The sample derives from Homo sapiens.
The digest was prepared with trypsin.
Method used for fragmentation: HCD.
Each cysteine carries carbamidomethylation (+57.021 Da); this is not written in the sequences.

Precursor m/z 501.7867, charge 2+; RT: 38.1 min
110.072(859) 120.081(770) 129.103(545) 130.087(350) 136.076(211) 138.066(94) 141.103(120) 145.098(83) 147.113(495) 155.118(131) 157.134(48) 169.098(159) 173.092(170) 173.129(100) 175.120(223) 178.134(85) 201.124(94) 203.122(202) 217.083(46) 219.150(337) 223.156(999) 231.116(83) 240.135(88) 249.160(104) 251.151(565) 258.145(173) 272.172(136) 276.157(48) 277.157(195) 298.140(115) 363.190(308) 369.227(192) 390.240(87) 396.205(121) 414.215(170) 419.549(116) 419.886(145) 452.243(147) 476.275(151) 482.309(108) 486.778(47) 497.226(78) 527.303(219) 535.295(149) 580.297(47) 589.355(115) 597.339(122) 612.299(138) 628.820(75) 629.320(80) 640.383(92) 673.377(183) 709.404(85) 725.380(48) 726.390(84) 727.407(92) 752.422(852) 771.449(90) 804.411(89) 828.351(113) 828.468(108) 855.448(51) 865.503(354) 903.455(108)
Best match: HIYLLSEK [high]
Modified residues: none
Molecular formula: C47H75N11O13
Calculated monoisotopic mass: 1001.5546 Da
Intensity explained: 59%
Backbone bonds with an ion: 7 of 7
Neutral mass: 1001.559 Da
Order not fixed by the main ion series: none
Labelled peaks: y1 (147.113); y2 (276.157); y3 (363.190); y4 (476.275); y5 (589.355); y6 (752.422); y7 (865.503); b2 (251.151); b3 (414.215); b4 (527.303); b5 (640.383); b6 (727.407); y1-H2O (129.103); y1-NH3 (130.087); y2-H2O (258.145); b3-H2O (396.205); b6-H2O (709.404); a2 (223.156); internal-LS-CO (173.129); internal-LS (201.124); internal-SE (217.083); internal-IY-CO (249.160); internal-IY (277.157); internal-IYL (390.240); H immonium (110.072); Y immonium (136.076)